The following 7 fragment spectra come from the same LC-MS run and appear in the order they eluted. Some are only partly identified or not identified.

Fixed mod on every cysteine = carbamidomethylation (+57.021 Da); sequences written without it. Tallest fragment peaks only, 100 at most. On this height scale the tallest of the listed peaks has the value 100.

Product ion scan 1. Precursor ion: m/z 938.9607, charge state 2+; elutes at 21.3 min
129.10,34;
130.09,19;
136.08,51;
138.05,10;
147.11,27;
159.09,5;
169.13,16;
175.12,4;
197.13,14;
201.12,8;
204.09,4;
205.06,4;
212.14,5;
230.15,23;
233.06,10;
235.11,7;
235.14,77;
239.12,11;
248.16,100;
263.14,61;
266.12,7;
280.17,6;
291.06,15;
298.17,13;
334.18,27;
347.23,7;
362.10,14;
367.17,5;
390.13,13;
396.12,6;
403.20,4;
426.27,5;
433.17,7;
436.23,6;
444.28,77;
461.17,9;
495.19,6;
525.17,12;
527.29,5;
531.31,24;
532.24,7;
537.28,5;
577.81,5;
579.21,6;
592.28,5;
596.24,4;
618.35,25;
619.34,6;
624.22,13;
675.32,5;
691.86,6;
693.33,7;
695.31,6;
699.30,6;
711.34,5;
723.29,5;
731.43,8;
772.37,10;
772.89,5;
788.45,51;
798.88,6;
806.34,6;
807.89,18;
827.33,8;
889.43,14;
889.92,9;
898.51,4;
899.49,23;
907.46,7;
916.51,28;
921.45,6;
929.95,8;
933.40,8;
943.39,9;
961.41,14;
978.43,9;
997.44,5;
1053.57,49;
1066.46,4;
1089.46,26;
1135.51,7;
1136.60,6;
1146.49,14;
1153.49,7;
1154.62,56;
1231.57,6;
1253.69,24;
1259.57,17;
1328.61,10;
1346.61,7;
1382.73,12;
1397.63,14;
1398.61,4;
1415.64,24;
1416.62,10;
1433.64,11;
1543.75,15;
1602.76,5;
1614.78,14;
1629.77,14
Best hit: none found

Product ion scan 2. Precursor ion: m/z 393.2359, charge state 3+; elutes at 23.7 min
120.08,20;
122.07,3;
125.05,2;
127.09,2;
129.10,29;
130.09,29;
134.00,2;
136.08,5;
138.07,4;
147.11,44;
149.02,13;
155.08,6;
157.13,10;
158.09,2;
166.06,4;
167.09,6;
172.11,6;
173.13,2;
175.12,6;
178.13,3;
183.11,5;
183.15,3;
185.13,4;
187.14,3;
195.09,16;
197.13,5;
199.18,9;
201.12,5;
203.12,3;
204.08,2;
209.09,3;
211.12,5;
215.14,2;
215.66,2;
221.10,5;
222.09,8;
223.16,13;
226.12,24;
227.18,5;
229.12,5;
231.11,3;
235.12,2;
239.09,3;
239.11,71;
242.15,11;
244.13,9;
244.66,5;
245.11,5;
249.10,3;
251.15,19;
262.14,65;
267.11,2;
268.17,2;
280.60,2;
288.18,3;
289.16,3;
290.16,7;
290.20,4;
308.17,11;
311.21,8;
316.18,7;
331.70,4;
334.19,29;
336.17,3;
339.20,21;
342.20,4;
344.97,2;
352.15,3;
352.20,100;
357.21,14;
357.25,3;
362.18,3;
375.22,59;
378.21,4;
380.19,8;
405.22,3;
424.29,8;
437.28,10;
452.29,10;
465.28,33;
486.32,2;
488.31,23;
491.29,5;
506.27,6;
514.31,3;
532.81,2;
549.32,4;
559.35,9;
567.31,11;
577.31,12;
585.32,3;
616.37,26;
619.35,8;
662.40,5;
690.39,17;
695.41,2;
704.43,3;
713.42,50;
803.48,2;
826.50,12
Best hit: ITHLPGALLDK - 99%
Mods: none
Precursor mass error: -0.7 ppm
Intensity explained: 77%
Protein: Platelet glycoprotein V (GP5, P40197)
Peak labels:
127.09	int. PG-CO
129.10	y1-H2O
130.09	y1-NH3
147.11	y1
155.08	int. PG
157.13	int. AL-CO
185.13	int. AL
187.14	a2
197.13	b2-H2O
199.18	int. LL-CO
201.12	int. LD-CO
211.12	int. TH-CO
215.14	b2
221.10	int. TH-H2O
223.16	int. HL-CO
226.12	int. PGA
227.18	int. LL
229.12	int. LD
239.11	int. TH
242.15	int. GAL
244.13	y2-H2O
244.66	y4++
245.11	y2-NH3
251.15	int. HL
262.14	y2
268.17	int. LPG
334.19	b3-H2O
339.20	int. LPGA
342.20	int. LLD
352.20	b3
357.21	y7++
375.22	y3
405.22	int. HLPG
437.28	a4
452.29	int. PGALL
465.28	b4
488.31	y4
532.81	y10++
559.35	y5
567.31	int. PGALLD
616.37	y6
619.35	b6
662.40	a7
690.39	b7
695.41	y7-H2O
713.42	y7
803.48	b8
826.50	y8

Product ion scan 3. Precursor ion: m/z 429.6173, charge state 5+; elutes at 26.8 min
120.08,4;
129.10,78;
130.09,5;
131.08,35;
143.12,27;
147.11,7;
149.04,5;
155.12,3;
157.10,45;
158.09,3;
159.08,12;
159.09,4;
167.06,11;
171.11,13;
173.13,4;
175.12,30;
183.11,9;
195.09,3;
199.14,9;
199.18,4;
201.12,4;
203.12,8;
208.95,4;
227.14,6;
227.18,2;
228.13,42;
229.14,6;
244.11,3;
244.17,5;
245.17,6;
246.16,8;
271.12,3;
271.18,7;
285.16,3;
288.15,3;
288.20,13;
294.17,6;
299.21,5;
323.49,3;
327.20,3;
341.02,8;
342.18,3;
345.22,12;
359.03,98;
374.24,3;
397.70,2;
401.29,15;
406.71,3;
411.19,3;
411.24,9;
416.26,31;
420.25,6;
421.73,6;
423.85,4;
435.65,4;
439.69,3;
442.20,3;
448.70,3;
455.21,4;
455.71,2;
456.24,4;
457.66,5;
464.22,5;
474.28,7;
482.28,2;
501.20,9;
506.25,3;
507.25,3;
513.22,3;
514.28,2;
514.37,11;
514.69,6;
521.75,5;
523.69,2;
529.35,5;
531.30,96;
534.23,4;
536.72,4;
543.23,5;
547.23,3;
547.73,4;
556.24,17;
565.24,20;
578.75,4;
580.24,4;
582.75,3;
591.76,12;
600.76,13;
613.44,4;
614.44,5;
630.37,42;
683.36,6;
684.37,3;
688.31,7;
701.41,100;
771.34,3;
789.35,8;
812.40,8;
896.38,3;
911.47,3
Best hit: MRPSTDTITVMVENSHGLR - 90%
Mods: none
Precursor mass error: -0.6 ppm
Intensity explained: 12%
Peak labels:
158.09	y1-NH3
175.12	y1
271.12	b2-NH3
271.18	y2-NH3
285.16	y5++
288.15	b2
288.20	y2
342.18	y6++
345.22	y3
397.70	y7-H2O++
406.71	y7++
455.21	b4-NH3
456.24	y8++
482.28	y4
521.75	y9++
683.36	y6
688.31	b6
771.34	b7-H2O
789.35	b7
812.40	y7
911.47	y8

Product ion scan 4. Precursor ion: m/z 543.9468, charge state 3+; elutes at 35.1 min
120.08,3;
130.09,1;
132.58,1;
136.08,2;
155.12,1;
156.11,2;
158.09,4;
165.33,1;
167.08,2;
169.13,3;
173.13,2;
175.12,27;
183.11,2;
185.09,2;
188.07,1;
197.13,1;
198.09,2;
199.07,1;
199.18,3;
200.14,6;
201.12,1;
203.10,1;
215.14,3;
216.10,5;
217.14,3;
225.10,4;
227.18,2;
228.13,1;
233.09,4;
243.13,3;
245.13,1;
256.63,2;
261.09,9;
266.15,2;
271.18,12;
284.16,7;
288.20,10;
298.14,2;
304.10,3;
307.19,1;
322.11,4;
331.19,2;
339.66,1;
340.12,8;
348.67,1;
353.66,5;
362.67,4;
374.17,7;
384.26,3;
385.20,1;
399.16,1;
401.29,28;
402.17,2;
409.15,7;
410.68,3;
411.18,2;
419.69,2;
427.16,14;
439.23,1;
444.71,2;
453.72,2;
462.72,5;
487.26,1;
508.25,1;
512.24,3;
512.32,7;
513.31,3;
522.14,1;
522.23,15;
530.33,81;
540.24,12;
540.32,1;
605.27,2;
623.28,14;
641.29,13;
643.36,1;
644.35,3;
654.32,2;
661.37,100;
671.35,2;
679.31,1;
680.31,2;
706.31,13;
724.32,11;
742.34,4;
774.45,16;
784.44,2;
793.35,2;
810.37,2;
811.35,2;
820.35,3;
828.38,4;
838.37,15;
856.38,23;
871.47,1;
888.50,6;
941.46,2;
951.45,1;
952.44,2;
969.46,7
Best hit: DSHSLTTNIMEILR - 99%
Mods: none
Precursor mass error: -0.4 ppm
Intensity explained: 84%
Protein: Fibrinogen alpha chain (FGA, P02671)
Peak labels:
158.09	y1-NH3
173.13	int. SL-CO
175.12	y1
183.11	int. SL-H2O
185.09	int. TT-H2O
197.13	int. LT-H2O
198.09	int. TN-H2O
199.18	int. IL-CO
200.14	int. NI-CO
201.12	int. SL
203.10	int. TT
215.14	int. LT
216.10	int. TN
217.14	int. IM-CO
225.10	int. SH
227.18	int. IL
228.13	int. NI
233.09	int. ME-CO
243.13	int. EI
245.13	int. IM
261.09	int. ME
271.18	y2-NH3
288.20	y2
322.11	b3-H2O
331.19	y5++
340.12	b3
362.67	b7-H2O++
374.17	int. IME
384.26	y3-NH3
399.16	a4
401.29	y3
409.15	b4-H2O
419.69	b8-H2O++
427.16	b4
439.23	int. HSLT
487.26	int. IMEI
512.24	a5
512.32	y4-H2O
522.23	b5-H2O
530.33	y4
540.24	b5
623.28	b6-H2O
641.29	b6
643.36	y5-H2O
644.35	y5-NH3
661.37	y5
724.32	b7-H2O
742.34	b7
774.45	y6
828.38	a8
838.37	b8-H2O
856.38	b8
871.47	y7-NH3
888.50	y7
951.45	b9-H2O
952.44	b9-NH3
969.46	b9

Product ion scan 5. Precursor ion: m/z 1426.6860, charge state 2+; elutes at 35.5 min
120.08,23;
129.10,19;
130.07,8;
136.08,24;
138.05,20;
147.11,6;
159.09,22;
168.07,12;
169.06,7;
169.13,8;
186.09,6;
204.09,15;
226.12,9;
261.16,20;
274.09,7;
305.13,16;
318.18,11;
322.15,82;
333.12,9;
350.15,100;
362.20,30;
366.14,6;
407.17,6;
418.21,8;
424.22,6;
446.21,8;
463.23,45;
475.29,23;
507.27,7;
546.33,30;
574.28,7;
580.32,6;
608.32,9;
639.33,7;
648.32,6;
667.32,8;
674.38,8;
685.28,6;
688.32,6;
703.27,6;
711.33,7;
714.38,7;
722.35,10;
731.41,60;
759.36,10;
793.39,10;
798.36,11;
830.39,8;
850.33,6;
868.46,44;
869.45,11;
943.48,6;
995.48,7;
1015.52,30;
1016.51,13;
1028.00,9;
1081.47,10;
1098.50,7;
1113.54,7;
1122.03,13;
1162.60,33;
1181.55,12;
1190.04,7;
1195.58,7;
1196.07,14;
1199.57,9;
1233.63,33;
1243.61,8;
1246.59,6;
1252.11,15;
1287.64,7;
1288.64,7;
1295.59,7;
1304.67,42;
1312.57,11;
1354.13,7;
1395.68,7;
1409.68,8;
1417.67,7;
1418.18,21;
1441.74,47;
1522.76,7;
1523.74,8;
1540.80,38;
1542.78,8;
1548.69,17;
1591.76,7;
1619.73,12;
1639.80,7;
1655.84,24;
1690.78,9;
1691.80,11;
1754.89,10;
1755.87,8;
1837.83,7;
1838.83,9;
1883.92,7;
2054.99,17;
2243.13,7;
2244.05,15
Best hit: WYLFGMGNEVDVHAAFFHGQALTNK - 99%
Mods: none
Precursor mass error: +1.2 ppm
Intensity explained: 72%
Protein: Ceruloplasmin (CP, P00450)
Peak labels:
120.08	immonium F
129.10	y1-H2O
136.08	immonium Y
147.11	y1
159.09	immonium W
186.09	int. GQ
261.16	y2
318.18	int. LFG
322.15	a2
350.15	b2
362.20	y3
424.22	int. YLF
463.23	b3
475.29	y4
546.33	y5
639.33	a5
667.32	b5
674.38	y6
714.38	y7-NH3
731.41	y7
798.36	b6
868.46	y8
869.45	y16-NH3++
1015.52	y9
1028.00	y19++
1081.47	b19-NH3++
1113.54	y21-NH3++
1122.03	y21++
1162.60	y10
1195.58	y22++
1233.63	y11
1243.61	y23-NH3++
1252.11	y23++
1287.64	y12-NH3
1288.64	y12-NH3 iso1
1304.67	y12
1312.57	b11
1417.67	precursor-H2O++
1418.18	precursor-NH3++
1441.74	y13
1522.76	y14-H2O
1540.80	y14
1548.69	b13
1619.73	b14
1655.84	y15
1690.78	b15
1754.89	y16
1837.83	b16
1838.83	b16 iso1
1883.92	y17
2054.99	y19

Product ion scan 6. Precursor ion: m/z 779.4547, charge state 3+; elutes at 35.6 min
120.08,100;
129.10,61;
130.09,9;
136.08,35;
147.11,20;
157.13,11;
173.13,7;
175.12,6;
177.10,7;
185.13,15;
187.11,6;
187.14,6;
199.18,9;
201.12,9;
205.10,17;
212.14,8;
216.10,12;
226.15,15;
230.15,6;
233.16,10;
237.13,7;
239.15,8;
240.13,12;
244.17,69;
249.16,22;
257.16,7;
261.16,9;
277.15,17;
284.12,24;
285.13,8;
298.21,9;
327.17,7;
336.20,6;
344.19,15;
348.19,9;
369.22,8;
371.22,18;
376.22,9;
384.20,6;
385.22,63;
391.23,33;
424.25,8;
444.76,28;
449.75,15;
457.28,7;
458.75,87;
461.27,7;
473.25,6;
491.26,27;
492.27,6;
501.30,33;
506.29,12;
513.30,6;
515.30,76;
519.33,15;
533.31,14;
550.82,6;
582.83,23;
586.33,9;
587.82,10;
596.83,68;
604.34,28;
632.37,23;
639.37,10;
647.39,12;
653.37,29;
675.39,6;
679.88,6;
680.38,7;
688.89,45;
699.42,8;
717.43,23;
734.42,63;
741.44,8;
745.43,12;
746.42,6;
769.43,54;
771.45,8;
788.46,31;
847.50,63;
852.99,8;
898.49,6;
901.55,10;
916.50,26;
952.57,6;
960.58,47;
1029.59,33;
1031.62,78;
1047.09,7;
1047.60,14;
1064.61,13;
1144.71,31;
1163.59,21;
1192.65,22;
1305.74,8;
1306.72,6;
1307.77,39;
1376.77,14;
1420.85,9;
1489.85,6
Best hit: FGTKVVHFIYIAILSQKFPK - 99%
Mods: none
Precursor mass error: -1.4 ppm
Intensity explained: 79%
Protein: Afamin (AFM, P43652)
Peak labels:
120.08	immonium F
129.10	y1-H2O
130.09	y1-NH3
136.08	immonium Y
147.11	y1
157.13	int. IA-CO
173.13	int. LS-CO
177.10	a2
185.13	int. IA
201.12	int. LS
205.10	b2
212.14	int. TK-H2O
216.10	int. SQ
226.15	y2-H2O
230.15	int. TK
233.16	int. FI-CO
237.13	int. VH
244.17	y2
249.16	int. IY-CO
257.16	int. QK
261.16	int. FI
277.15	int. IY
285.13	int. HF
298.21	int. IAI
336.20	int. VVH
344.19	int. SQK
348.19	int. YIA
376.22	b7-H2O++
384.20	int. VHF
385.22	b7++
391.23	y3
424.25	y7++
449.75	b8-H2O++
457.28	int. LSQK
458.75	b8++
461.27	int. IYIA
491.26	int. SQKF
506.29	b9-H2O++
515.30	b9++
519.33	y4
533.31	b5
587.82	b10-H2O++
596.83	b10++
647.39	y5
653.37	b11++
679.88	b12-H2O++
680.38	b12-NH3++
688.89	b12++
734.42	y6
741.44	a7
745.43	b13++
769.43	b7
847.50	y7
852.99	y14++
898.49	b8-H2O
916.50	b8
960.58	y8
1029.59	b9
1031.62	y9
1047.09	b18++
1047.60	b18++ iso1
1144.71	y10
1192.65	b10
1305.74	b11
1307.77	y11
1376.77	b12
1420.85	y12
1489.85	b13

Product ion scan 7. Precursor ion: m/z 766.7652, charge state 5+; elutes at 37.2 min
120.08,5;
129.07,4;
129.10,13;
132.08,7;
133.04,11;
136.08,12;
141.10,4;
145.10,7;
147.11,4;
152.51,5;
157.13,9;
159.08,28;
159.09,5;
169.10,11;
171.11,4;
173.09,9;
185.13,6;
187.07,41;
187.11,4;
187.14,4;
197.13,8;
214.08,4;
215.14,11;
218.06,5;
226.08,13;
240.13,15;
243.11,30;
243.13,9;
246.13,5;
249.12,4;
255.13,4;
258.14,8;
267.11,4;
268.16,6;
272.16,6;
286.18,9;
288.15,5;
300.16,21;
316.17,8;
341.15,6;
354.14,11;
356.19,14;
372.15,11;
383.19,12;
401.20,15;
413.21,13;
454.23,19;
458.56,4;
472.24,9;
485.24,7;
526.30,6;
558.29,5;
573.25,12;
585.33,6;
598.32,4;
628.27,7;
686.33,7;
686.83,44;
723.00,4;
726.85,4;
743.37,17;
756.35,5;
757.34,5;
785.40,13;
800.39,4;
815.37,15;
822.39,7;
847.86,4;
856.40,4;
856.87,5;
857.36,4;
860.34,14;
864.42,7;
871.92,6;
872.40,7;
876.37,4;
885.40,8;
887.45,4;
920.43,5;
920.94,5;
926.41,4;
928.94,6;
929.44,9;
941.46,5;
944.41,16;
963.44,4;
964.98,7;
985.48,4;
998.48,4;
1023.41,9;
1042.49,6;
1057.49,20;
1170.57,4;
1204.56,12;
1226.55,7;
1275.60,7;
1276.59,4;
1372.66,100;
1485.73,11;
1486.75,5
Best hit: DALTAIEKPTGDEQSSGCLENQLPAFLEELCHEK - 99%
Mods: only the fixed ones
Precursor mass error: +1.9 ppm
Intensity explained: 73%
Protein: Alpha-fetoprotein (AFP, P02771)
Peak labels:
120.08	immonium F
129.10	y1-H2O
133.04	immonium C(cam)
141.10	int. PA-CO
145.10	int. TA-CO
147.11	y1
157.13	int. AL-CO
159.08	a2
169.10	int. PA
173.09	int. TA
185.13	int. AL
187.07	b2
187.14	int. LT-CO
197.13	int. LT-H2O
215.14	int. LT
218.06	int. GC
243.11	int. NQ
243.13	int. IE
258.14	y2-H2O
267.11	int. HE
268.16	int. ALT-H2O
272.16	a3
286.18	int. ALT
300.16	b3
316.17	int. PAF
354.14	int. ENQ-H2O
356.19	int. NQL
372.15	int. ENQ
383.19	b4-H2O
401.20	b4
413.21	y3
454.23	b5-H2O
472.24	b5
485.24	int. LENQ
558.29	int. PAFLE
573.25	y4
585.33	b6
686.33	y5
686.83	y11++
726.85	b14-NH3++
743.37	y12++
815.37	y6
822.39	b16++
864.42	y14++
920.43	y15-NH3++
926.41	y7-H2O
928.94	y15++
929.44	y15++ iso1
944.41	y7
985.48	y16++
1057.49	y8
1204.56	y9
1275.60	y10
1372.66	y11
1485.73	y12

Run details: Sample: Homo sapiens. Serum proteomes were profiled longitudinally in mother-infant dyads with HLA-conferred type 1 diabetes susceptibility, where infants were weaned to extensively hydrolyzed or regular infant formula. Maternal samples were taken in pregnancy, at delivery and postpartum, and infant samples from cord blood onward, to study feeding effects, dyad correlations and perinatal and age-related changes. Sample details: material: cord blood serum; clinical group: HLA-conferred type 1 diabetes risk; time: birth. Digestion of the proteins employed trypsin. Spectra from Q Exactive HF, fragmentation method HCD.